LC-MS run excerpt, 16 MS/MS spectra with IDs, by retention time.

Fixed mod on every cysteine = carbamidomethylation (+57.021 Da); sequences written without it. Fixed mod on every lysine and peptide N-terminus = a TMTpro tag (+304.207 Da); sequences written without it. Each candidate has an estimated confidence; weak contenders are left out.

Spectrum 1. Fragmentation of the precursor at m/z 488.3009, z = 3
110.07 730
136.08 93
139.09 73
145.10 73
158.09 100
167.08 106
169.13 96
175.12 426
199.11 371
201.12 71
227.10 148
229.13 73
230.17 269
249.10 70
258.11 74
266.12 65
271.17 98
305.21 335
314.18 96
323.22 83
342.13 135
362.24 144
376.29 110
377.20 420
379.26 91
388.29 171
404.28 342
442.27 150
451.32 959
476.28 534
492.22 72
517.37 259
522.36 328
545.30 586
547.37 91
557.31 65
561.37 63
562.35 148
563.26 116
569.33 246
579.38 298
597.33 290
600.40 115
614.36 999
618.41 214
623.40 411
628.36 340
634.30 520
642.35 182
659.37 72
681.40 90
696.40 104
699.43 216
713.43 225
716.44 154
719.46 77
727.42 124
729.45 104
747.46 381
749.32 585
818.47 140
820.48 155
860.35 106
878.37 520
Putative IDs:
1. VLTEHQK 0.99
PTMs: only the fixed ones | From protein: Telomere-associated protein RIF1 (Rif1, Q6PR54) | Location: 1060-1066 | Precursor neutral mass: 1461.881 Da
Fragment ions: y1 = 451.32, y2 = 579.38, y3 = 716.44, b1 = 404.28, b2 = 517.37, b3 = 618.41, b4 = 747.46, y2-H2O = 561.37, y2-NH3 = 562.35, b3-H2O = 600.40, b4-H2O = 729.45, a1 = 376.29, a4 = 719.46, imm. H = 110.07, whole tag = 305.21

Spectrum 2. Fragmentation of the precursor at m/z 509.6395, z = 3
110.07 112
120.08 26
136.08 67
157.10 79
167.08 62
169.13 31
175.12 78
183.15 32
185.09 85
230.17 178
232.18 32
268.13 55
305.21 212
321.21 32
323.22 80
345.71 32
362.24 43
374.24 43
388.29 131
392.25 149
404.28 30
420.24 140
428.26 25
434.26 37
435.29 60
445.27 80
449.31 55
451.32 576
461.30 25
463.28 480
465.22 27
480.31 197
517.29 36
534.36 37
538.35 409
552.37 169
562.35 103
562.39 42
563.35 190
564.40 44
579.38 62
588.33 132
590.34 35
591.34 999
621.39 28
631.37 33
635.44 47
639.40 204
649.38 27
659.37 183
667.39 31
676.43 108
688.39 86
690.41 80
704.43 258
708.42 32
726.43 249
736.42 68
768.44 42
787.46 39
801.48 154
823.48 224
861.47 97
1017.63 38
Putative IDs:
1. SAQLPSTSK 0.99
PTMs: only the fixed ones | From protein: E3 ubiquitin-protein ligase TRIP12 (Trip12, G5E870) | Location: 124-132 | Precursor neutral mass: 1525.897 Da
Fragment ions: y1 = 451.32, y2 = 538.35, y3 = 639.40, y4 = 726.43, y5 = 823.48, b1 = 392.25, b2 = 463.28, b3 = 591.34, b4 = 704.43, b5 = 801.48, y3-H2O = 621.39, y4-H2O = 708.42, b2-H2O = 445.27, a2 = 435.29, a3 = 563.35, a4 = 676.43, PS-CO internal = 157.10, PS-H2O internal = 167.08, PS internal = 185.09, whole tag = 305.21

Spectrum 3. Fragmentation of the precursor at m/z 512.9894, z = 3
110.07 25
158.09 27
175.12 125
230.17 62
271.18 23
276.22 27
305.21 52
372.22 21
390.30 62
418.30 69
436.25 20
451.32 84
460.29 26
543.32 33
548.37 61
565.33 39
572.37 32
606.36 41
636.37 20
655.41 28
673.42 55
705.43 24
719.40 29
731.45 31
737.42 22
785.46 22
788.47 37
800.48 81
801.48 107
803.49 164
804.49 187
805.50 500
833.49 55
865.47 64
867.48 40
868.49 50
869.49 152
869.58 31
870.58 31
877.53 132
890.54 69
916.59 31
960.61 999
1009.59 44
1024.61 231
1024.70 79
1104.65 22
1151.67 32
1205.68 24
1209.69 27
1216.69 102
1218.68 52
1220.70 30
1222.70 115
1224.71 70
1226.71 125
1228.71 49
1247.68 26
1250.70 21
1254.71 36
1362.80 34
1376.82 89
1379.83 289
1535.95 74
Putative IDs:
1. MLGVQRPK 0.90
PTMs: only the fixed ones | From protein: Myb-binding protein 1A (Mybbp1a, Q7TPV4) | Location: 1142-1149 | Precursor neutral mass: 1535.946 Da
Fragment ions: y1 = 451.32, y2 = 548.37, b1 = 436.25, b3 = 606.36, b4 = 705.43, b5 = 833.49, a5 = 805.50, whole tag = 305.21

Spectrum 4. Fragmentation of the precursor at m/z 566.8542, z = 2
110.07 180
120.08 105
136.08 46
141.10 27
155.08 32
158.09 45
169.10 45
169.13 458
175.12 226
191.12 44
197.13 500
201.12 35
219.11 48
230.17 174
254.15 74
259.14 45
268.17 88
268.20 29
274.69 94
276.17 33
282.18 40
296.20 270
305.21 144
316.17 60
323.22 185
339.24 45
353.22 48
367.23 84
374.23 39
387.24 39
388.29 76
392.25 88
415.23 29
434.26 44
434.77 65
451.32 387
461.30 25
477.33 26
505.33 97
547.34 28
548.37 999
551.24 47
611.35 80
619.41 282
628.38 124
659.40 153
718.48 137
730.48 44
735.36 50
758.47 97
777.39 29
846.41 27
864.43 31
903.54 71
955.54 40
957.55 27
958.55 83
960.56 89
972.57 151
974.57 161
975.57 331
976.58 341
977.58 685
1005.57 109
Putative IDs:
1. SLPGVVTR 0.90
PTMs: only the fixed ones | From protein: Isocitrate dehydrogenase [NAD] subunit gamma 1, mitochondrial (Idh3g, P70404) | Location: 150-157 | Precursor neutral mass: 1131.694 Da
Fragment ions: y1 = 175.12, y2 = 276.17, y6 = 628.38, b1 = 392.25, b2 = 505.33, b4 = 659.40, b5 = 758.47, y1-NH3 = 158.09, y2-NH3 = 259.14, y6-NH3 = 611.35, a2 = 477.33, a5 = 730.48, whole tag = 305.21

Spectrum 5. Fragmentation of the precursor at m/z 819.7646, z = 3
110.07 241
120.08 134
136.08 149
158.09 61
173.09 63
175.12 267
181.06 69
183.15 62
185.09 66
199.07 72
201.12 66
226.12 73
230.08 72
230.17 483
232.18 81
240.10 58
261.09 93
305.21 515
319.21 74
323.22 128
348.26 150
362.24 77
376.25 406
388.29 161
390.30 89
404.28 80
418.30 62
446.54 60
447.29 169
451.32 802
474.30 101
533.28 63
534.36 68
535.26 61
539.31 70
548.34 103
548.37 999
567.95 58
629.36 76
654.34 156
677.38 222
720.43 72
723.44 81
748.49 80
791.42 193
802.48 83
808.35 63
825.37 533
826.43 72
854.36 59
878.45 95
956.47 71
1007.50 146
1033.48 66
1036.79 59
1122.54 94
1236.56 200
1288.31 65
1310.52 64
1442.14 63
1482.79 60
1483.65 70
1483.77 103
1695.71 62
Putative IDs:
1. AATENSENDITMQSLPK 0.99
PTMs: only the fixed ones | From protein: Transcriptional regulator ATRX (Atrx, Q61687) | Location: 106-122 | Precursor neutral mass: 2456.272 Da
Fragment ions: y1 = 451.32, y2 = 548.37, y4 = 748.49, b1 = 376.25, b2 = 447.29, b3 = 548.34, b4 = 677.38, b5 = 791.42, b6 = 878.45, b7 = 1007.50, b9 = 1236.56, a1 = 348.26, whole tag = 305.21

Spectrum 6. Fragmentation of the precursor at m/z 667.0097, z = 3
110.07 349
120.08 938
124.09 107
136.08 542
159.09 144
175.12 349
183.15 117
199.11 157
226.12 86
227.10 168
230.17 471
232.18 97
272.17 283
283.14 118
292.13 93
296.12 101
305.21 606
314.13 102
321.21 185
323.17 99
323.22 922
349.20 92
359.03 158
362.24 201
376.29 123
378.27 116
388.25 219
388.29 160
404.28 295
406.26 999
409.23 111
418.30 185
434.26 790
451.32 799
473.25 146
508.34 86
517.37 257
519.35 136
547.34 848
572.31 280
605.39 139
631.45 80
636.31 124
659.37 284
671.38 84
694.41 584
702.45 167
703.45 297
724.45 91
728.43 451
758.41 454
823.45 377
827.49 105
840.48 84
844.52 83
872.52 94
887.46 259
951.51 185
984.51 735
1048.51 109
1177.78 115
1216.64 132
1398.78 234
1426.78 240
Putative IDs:
1. EIFEQPESVVNTM[Oxidation]R 0.99
PTMs: oxidation on M13 | From protein: Glutamine--fructose-6-phosphate aminotransferase [isomerizing] 1 (Gfpt1, P47856) | Location: 344-357 | Precursor neutral mass: 1998.007 Da
Fragment ions: y1 = 175.12, y5 = 636.31, y9 = 1048.51, b1 = 434.26, b2 = 547.34, b3 = 694.41, b4 = 823.45, b5 = 951.51, y4-CH4SO = 473.25, y5-CH4SO = 572.31, y6-CH4SO = 671.38, y7-CH4SO = 758.41, y8-CH4SO = 887.46, y9-CH4SO = 984.51, a1 = 406.26, a2 = 519.35, PES-H2O internal = 296.12, PES internal = 314.13, imm. F = 120.08, whole tag = 305.21

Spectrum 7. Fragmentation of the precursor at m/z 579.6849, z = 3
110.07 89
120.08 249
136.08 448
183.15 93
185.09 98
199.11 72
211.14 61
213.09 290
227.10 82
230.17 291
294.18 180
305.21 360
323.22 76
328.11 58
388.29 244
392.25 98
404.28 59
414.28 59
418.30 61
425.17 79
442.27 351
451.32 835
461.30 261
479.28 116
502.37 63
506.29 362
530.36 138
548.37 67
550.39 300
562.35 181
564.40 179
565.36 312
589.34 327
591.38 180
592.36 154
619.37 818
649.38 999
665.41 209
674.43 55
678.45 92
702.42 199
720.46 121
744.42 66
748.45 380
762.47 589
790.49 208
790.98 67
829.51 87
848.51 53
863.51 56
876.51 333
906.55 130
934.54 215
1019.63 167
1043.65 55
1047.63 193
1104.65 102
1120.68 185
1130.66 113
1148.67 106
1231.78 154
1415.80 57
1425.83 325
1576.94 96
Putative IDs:
1. SNLPLTEINK 0.99
PTMs: only the fixed ones | From protein: DNA-directed RNA polymerase III subunit RPC6 (Polr3f, Q921X6) | Location: 116-125 | Precursor neutral mass: 1736.033 Da
Fragment ions: y1 = 451.32, y2 = 565.36, y3 = 678.45, b1 = 392.25, b2 = 506.29, b3 = 619.37, b5 = 829.51, a3 = 591.38, whole tag = 305.21

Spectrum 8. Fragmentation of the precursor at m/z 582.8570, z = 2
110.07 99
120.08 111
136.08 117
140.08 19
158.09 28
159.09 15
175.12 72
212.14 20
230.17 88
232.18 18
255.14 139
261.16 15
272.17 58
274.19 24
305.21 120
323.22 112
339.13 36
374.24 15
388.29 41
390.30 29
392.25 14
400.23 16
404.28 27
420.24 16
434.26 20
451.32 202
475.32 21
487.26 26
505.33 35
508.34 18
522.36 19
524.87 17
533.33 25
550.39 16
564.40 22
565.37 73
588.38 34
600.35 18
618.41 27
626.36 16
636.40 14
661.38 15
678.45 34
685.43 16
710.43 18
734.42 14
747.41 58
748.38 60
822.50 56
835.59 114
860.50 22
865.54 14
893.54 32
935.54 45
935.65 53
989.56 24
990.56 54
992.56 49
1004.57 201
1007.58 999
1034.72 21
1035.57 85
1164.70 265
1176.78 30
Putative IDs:
1. LFLSGAPR 0.99
PTMs: only the fixed ones | From protein: Integrin, alpha 10 (Itga10, E9Q6R1) | Location: 446-453 | Precursor neutral mass: 1163.699 Da
Fragment ions: y1 = 175.12, y2 = 272.17, y4 = 400.23, y5 = 487.26, y6 = 600.35, y7 = 747.41, b2 = 565.37, b3 = 678.45, b5 = 822.50, b6 = 893.54, y1-NH3 = 158.09, y2-NH3 = 255.14, a1 = 390.30, a6 = 865.54, precursor = 1164.70, imm. F = 120.08, whole tag = 305.21

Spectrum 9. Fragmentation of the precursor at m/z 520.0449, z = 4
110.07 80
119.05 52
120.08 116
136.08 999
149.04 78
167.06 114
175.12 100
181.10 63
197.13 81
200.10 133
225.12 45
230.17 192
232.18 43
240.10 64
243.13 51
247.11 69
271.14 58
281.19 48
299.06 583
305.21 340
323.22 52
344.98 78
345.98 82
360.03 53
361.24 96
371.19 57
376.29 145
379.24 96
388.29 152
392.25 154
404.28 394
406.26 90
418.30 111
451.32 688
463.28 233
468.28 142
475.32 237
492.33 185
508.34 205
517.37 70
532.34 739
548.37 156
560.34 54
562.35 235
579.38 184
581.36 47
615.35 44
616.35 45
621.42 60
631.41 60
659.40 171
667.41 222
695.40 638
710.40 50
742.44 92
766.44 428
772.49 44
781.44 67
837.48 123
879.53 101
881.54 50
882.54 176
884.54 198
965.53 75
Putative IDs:
1. VAGYAAQLEQYQK 0.99
PTMs: only the fixed ones | From protein: Alpha-soluble NSF attachment protein (Napa, Q9DB05) | Location: 168-180 | Precursor neutral mass: 2076.150 Da
Fragment ions: y1 = 451.32, y2 = 579.38, y3 = 742.44, b1 = 404.28, b2 = 475.32, b3 = 532.34, b4 = 695.40, b5 = 766.44, b6 = 837.48, b7 = 965.53, y2-NH3 = 562.35, a1 = 376.29, a4 = 667.41, AQ internal = 200.10, LE-H2O internal = 225.12, LE internal = 243.13, AAQ internal = 271.14, QLE internal = 371.19, imm. Y = 136.08, whole tag = 305.21

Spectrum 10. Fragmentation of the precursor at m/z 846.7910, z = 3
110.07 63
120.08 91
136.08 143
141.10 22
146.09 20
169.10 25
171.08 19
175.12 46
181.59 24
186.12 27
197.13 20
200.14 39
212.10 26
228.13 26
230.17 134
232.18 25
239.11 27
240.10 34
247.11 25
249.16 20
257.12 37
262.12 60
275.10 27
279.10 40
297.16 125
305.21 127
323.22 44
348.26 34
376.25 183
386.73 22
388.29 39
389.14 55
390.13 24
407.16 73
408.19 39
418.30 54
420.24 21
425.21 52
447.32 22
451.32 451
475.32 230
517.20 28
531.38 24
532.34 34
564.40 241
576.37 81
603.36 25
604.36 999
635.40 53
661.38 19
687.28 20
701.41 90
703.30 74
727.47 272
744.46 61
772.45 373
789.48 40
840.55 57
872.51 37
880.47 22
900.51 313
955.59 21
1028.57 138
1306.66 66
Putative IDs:
1. AVEPAQQYDMFNIYIK 0.99
PTMs: only the fixed ones | From protein: Pre-mRNA-splicing factor SYF1 (Xab2, Q9DCD2) | Location: 622-637 | Precursor neutral mass: 2537.351 Da
Fragment ions: y1 = 451.32, y2 = 564.40, y3 = 727.47, y4 = 840.55, b1 = 376.25, b2 = 475.32, b3 = 604.36, b4 = 701.41, b5 = 772.45, b6 = 900.51, b7 = 1028.57, b9 = 1306.66, a1 = 348.26, a2 = 447.32, a3 = 576.37, a5 = 744.46, a6 = 872.51, PA-CO internal = 141.10, PA internal = 169.10, NI-CO internal = 200.14, NI internal = 228.13, QQ internal = 257.12, FN internal = 262.12, YD internal = 279.10, PAQ internal = 297.16, QYD internal = 407.16, PAQQ internal = 425.21, PAQQYD internal = 703.30, imm. F = 120.08, imm. Y = 136.08, whole tag = 305.21

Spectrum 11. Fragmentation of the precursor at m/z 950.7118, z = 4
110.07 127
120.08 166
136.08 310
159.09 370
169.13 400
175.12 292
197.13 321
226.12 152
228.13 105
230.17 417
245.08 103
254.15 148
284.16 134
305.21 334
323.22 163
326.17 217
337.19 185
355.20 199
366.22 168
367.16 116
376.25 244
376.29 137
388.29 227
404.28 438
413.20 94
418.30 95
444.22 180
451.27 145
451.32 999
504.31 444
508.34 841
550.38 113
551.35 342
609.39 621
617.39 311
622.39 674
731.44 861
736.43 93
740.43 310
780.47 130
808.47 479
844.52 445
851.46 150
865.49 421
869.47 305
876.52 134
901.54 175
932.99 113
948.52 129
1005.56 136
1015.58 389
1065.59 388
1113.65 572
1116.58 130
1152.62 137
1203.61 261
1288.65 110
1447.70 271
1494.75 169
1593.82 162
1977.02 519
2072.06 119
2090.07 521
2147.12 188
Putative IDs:
1. VFAWGM[Oxidation]GTNYQLGTGQDEDAWSPVEMTGK 0.90
PTMs: oxidation on M6 | From protein: Regulator of chromosome condensation (Rcc1, Q8VE37) | Location: 366-394 | Precursor neutral mass: 3798.818 Da
Fragment ions: y1 = 451.32, y2 = 508.34, y3 = 609.39, y4 = 740.43, y5 = 869.47, y7 = 1065.59, y8 = 1152.62, b1 = 404.28, b2 = 551.35, b3 = 622.39, b4 = 808.47, b5 = 865.49, b10 = 1447.70, y5-H2O = 851.46, b6-CH4SO = 948.52, a1 = 376.29, a4 = 780.47, PV-CO internal = 169.13, PV internal = 197.13, DE internal = 245.08, PVE internal = 326.17, SPVE internal = 413.20, imm. F = 120.08, imm. Y = 136.08, imm. W = 159.09, whole tag = 305.21

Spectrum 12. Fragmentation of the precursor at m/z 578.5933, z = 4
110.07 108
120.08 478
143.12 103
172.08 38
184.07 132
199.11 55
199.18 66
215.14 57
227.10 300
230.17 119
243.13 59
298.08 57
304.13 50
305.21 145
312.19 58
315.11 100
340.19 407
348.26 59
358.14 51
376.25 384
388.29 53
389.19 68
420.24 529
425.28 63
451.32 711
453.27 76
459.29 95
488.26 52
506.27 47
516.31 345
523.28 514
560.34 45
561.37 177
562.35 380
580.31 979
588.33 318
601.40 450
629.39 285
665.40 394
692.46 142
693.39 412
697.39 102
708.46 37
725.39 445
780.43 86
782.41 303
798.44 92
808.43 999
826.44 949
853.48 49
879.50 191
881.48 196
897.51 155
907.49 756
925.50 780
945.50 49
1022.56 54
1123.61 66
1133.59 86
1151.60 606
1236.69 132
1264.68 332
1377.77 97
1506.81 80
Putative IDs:
1. DPAHTVPELIELLQK 0.99
PTMs: only the fixed ones | From protein: Pumilio homolog 3 (Pum3, Q8BKS9) | Location: 449-463 | Precursor neutral mass: 2310.344 Da
Fragment ions: y1 = 451.32, y3 = 692.46, b1 = 420.24, b3 = 588.33, b4 = 725.39, b5 = 826.44, b6 = 925.50, b7 = 1022.56, b8 = 1151.60, b9 = 1264.68, b10 = 1377.77, b11 = 1506.81, y2-H2O = 561.37, y2-NH3 = 562.35, y5-NH3++ = 459.29, b5-H2O = 808.43, b6-H2O = 907.49, b8-H2O = 1133.59, a3 = 560.34, a4 = 697.39, a5 = 798.44, a6 = 897.51, a8 = 1123.61, a9 = 1236.69, PE-CO internal = 199.11, EL-CO internal = 215.14, PE internal = 227.10, EL internal = 243.13, PEL internal = 340.19, PELI internal = 453.27, PAHTV internal = 506.27, imm. H = 110.07, whole tag = 305.21

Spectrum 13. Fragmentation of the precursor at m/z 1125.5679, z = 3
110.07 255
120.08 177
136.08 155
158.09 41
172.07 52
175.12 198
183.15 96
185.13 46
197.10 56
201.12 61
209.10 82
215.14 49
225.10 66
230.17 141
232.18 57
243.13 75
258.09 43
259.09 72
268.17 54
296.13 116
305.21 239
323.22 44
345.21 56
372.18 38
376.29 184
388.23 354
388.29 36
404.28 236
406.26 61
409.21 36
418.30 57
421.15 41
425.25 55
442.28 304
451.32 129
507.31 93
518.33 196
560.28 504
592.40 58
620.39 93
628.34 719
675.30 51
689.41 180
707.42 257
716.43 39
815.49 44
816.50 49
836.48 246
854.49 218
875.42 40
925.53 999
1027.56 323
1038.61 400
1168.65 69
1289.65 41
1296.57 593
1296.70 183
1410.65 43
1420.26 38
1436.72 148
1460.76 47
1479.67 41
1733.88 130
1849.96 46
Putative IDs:
1. TTISFALEEYLVSHAIPCYSLDGDNVR 0.99
PTMs: only the fixed ones | Precursor neutral mass: 3373.682 Da
Fragment ions: y1 = 175.12, y3 = 388.23, y5 = 560.28, y6 = 675.30, y8 = 875.42, y13 = 1479.67, b1 = 406.26, b2 = 507.31, b3 = 620.39, b4 = 707.42, b5 = 854.49, b6 = 925.53, b7 = 1038.61, b9 = 1296.70, b23++ = 1436.72, y1-NH3 = 158.09, b4-H2O = 689.41, b5-H2O = 836.48, a3 = 592.40, AL internal = 185.13, SH-CO internal = 197.10, IS internal = 201.12, HA internal = 209.10, TI internal = 215.14, SH internal = 225.10, LE internal = 243.13, PC internal = 258.09, EE internal = 259.09, SHA internal = 296.13, LEE internal = 372.18, SHAI internal = 409.21, PCY internal = 421.15, imm. H = 110.07, imm. F = 120.08, imm. Y = 136.08, whole tag = 305.21

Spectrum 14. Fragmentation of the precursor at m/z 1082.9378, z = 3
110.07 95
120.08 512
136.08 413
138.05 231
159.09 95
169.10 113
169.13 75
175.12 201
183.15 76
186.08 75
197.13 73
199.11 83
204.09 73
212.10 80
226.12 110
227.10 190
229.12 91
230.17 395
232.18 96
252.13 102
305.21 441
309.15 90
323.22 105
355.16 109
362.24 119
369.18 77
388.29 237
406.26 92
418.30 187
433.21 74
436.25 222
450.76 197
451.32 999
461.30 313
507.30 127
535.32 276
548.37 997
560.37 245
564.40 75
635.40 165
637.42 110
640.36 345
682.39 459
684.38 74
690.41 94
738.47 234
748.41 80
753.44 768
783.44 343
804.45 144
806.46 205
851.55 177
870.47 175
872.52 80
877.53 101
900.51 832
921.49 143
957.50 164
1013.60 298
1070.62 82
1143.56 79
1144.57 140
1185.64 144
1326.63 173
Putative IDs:
1. TYALFIGDTVLVDEDGPATILTSVK 0.90
PTMs: only the fixed ones | Precursor neutral mass: 3245.792 Da
Fragment ions: y1 = 451.32, y3 = 637.42, y4 = 738.47, y5 = 851.55, b1 = 406.26, b3 = 640.36, b4 = 753.44, b5 = 900.51, b6 = 1013.60, b7 = 1070.62, b8 = 1185.64, a5 = 872.52, GPA internal = 226.12, FIGD internal = 433.21, imm. F = 120.08, imm. Y = 136.08, whole tag = 305.21

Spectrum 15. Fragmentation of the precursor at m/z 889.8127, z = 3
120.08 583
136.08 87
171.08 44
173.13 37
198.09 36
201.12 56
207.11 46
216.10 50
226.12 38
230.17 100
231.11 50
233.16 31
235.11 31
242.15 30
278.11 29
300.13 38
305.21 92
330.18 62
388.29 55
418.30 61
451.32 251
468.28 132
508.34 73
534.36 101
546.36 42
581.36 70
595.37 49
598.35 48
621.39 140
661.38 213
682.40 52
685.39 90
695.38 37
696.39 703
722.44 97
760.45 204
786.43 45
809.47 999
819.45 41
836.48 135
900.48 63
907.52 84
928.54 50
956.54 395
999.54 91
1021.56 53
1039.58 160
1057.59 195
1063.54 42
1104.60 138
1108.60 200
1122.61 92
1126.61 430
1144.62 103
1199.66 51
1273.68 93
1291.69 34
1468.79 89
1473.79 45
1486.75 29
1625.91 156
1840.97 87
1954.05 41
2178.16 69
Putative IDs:
1. YLDLFTSFISLYNTSM[Oxidation]K 0.99
PTMs: oxidation on M16 | From protein: ER lumen protein-retaining receptor 2 (Kdelr2, Q9CQM2) | Location: 48-64 | Precursor neutral mass: 2666.416 Da
Fragment ions: y1 = 451.32, y2 = 598.35, y3 = 685.39, y4 = 786.43, y5 = 900.48, y6 = 1063.54, b1 = 468.28, b2 = 581.36, b3 = 696.39, b4 = 809.47, b5 = 956.54, b6 = 1057.59, b7 = 1144.62, b8 = 1291.69, y2-CH4SO = 534.36, y3-CH4SO = 621.39, y4-CH4SO = 722.44, y5-CH4SO = 836.48, y6-CH4SO = 999.54, y8-CH4SO = 1199.66, b6-H2O = 1039.58, b7-H2O = 1126.61, b8-H2O = 1273.68, b10-H2O = 1473.79, a5 = 928.54, IS-CO internal = 173.13, NT-H2O internal = 198.09, IS internal = 201.12, SF-CO internal = 207.11, NT internal = 216.10, SF internal = 235.11, YN internal = 278.11, imm. F = 120.08, imm. Y = 136.08, whole tag = 305.21

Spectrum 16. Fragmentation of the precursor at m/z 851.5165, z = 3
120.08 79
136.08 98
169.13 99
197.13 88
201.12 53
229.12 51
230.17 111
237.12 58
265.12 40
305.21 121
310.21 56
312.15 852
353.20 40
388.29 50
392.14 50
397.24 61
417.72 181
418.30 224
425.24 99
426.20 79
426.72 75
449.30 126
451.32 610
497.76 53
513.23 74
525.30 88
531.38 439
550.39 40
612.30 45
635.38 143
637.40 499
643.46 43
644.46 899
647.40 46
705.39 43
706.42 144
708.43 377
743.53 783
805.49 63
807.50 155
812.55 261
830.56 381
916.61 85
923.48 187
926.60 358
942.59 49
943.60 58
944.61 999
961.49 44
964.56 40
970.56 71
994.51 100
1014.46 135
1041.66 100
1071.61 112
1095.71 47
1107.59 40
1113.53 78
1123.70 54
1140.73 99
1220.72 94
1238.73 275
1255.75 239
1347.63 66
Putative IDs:
1. LLIVSNPVDILTYVAWK 0.99
PTMs: only the fixed ones | From protein: L-lactate dehydrogenase A chain (Ldha, P06151) | Location: 133-149 | Precursor neutral mass: 2551.528 Da
Fragment ions: y1 = 451.32, y2 = 637.40, y3 = 708.43, y4 = 807.50, y5 = 970.56, y6 = 1071.61, b1 = 418.30, b2 = 531.38, b3 = 644.46, b4 = 743.53, b5 = 830.56, b6 = 944.61, b7 = 1041.66, b8 = 1140.73, b9 = 1255.75, b5-H2O = 812.55, b6-H2O = 926.60, b8-NH3 = 1123.70, b9-NH3 = 1238.73, a6 = 916.61, PV-CO internal = 169.13, PV internal = 197.13, DI-CO internal = 201.12, DI internal = 229.12, TY-CO internal = 237.12, TY internal = 265.12, PVD internal = 312.15, PVDI internal = 425.24, NPVD internal = 426.20, imm. Y = 136.08, whole tag = 305.21

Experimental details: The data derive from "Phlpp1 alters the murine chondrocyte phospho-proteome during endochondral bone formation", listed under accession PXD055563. The material is from Mus musculus. Protein digestion was performed with trypsin. Instrument: Orbitrap Fusion Lumos.